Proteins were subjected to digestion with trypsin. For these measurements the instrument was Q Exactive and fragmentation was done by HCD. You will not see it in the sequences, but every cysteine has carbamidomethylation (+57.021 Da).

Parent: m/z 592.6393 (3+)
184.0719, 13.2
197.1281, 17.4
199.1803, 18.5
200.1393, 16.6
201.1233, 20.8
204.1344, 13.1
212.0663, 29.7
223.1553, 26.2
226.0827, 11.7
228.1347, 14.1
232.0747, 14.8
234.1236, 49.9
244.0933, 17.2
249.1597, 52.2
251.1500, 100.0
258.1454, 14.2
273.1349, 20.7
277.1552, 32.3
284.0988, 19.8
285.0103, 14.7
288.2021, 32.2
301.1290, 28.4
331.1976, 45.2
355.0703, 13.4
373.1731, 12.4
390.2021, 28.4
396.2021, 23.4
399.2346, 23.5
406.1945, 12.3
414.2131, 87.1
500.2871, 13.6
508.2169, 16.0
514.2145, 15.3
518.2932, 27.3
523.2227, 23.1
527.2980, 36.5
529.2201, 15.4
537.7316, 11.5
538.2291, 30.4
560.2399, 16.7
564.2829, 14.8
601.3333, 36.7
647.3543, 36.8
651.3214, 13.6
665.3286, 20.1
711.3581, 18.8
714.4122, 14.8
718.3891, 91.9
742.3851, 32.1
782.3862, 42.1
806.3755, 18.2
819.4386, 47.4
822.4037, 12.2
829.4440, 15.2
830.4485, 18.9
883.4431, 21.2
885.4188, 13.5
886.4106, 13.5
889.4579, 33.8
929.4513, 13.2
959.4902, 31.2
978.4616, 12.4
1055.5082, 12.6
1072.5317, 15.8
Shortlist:
1) IHYLLNEDIM[Oxidation]KNEK	fairly confident
PTMs: oxidation on M10
Chemical formula: C78H126N20O25S
Theoretical neutral mass: 1774.8924 Da
Error: +2.1 ppm
Explained intensity: 29%
Residues whose order the peaks leave open: I1-H2, L5-I9, N12-K14
Labelled peaks:
184.0719, 13.2 "unassigned"
197.1281, 17.4 "unassigned"
199.1803, 18.5 "unassigned"
200.1393, 16.6 "unassigned"
201.1233, 20.8 "unassigned"
204.1344, 13.1 "unassigned"
212.0663, 29.7 "unassigned"
223.1553, 26.2 "a(2)"
226.0827, 11.7 "unassigned"
228.1347, 14.1 "unassigned"
232.0747, 14.8 "unassigned"
234.1236, 49.9 "unassigned"
244.0933, 17.2 "unassigned"
249.1597, 52.2 "unassigned"
251.1500, 100.0 "b(2)"
258.1454, 14.2 "y(2)-H2O"
273.1349, 20.7 "unassigned"
277.1552, 32.3 "unassigned"
284.0988, 19.8 "unassigned"
285.0103, 14.7 "unassigned"
288.2021, 32.2 "unassigned"
301.1290, 28.4 "unassigned"
331.1976, 45.2 "unassigned"
355.0703, 13.4 "unassigned"
373.1731, 12.4 "y(3)-NH3"
390.2021, 28.4 "y(3)"
396.2021, 23.4 "b(3)-H2O"
399.2346, 23.5 "unassigned"
406.1945, 12.3 "unassigned"
414.2131, 87.1 "b(3)"
500.2871, 13.6 "y(4)-H2O"
508.2169, 16.0 "unassigned"
514.2145, 15.3 "unassigned"
518.2932, 27.3 "y(4)"
523.2227, 23.1 "unassigned"
527.2980, 36.5 "b(4)"
529.2201, 15.4 "unassigned"
537.7316, 11.5 "unassigned"
538.2291, 30.4 "unassigned"
560.2399, 16.7 "unassigned"
564.2829, 14.8 "unassigned"
601.3333, 36.7 "y(5)-CH4SO"
647.3543, 36.8 "unassigned"
651.3214, 13.6 "unassigned"
665.3286, 20.1 "y(5)"
711.3581, 18.8 "unassigned"
714.4122, 14.8 "y(6)-CH4SO"
718.3891, 91.9 "unassigned"
742.3851, 32.1 "unassigned"
782.3862, 42.1 "unassigned"
806.3755, 18.2 "unassigned"
819.4386, 47.4 "unassigned"
822.4037, 12.2 "unassigned"
829.4440, 15.2 "y(7)-CH4SO"
830.4485, 18.9 "unassigned"
883.4431, 21.2 "unassigned"
885.4188, 13.5 "unassigned"
886.4106, 13.5 "unassigned"
889.4579, 33.8 "unassigned"
929.4513, 13.2 "unassigned"
959.4902, 31.2 "unassigned"
978.4616, 12.4 "unassigned"
1055.5082, 12.6 "unassigned"
1072.5317, 15.8 "y(9)-CH4SO"